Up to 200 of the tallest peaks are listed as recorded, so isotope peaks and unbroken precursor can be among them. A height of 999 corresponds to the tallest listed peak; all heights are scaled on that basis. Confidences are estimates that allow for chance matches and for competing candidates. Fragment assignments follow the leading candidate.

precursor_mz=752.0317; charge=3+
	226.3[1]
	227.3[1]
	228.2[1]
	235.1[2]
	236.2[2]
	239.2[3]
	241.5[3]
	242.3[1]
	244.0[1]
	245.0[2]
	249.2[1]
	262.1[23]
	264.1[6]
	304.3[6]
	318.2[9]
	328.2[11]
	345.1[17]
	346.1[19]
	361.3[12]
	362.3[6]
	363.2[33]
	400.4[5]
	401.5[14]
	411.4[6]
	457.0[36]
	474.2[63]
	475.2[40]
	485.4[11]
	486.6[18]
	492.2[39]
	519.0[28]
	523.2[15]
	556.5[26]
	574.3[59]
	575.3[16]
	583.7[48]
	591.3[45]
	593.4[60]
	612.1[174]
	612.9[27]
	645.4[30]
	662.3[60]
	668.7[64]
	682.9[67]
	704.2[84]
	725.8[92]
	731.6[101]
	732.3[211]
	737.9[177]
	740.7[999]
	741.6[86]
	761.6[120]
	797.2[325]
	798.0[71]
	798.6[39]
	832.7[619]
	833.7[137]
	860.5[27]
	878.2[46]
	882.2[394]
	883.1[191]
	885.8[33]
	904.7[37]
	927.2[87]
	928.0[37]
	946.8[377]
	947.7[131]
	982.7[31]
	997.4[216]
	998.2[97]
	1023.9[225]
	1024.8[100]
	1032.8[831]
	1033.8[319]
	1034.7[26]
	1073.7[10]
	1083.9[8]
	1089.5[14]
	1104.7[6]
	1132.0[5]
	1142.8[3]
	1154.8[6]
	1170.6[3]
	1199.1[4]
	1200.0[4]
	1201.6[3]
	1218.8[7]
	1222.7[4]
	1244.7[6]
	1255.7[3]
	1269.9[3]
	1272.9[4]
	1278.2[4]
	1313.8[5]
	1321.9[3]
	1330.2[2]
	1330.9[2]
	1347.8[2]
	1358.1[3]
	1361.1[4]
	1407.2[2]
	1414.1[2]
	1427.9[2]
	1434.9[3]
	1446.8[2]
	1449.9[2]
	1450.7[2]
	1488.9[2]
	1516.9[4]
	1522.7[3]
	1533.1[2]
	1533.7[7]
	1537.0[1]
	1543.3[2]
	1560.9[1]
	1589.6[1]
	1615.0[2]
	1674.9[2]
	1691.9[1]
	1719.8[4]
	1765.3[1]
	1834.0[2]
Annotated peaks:
262.1,b2
363.2,b3
474.2,b4-H2O
492.2,b4
591.3,b5
593.4,y5
612.1,y10^2
662.3,b6
668.7,y11^2
704.2,y12^2
761.6,y13^2
797.2,y14^2
832.7,y15^2
882.2,y16^2
946.8,y17^2
997.4,y18^2
1023.9,y19-H2O^2 or y19-NH3^2
1032.8,y19^2
Top candidate: [Carbamyl]-M[Oxidation]ATEVAADALGEEWKGYVVR, 85%
PTMs: carbamylation on the N-terminus and oxidation on M1 | Mass error: -0.1 ppm | Backbone bonds with an ion: 11 of 19 | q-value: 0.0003 | Residues whose order the peaks leave open: G11-K15, G16-R20

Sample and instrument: The study's record names Homo sapiens and Mus musculus. Sample conditions: method: CID, ion trap MS/MS peak list (MaxQuant). Digestion was done with trypsin. Fragments were measured at unit resolution, so match them within 0.5 m/z.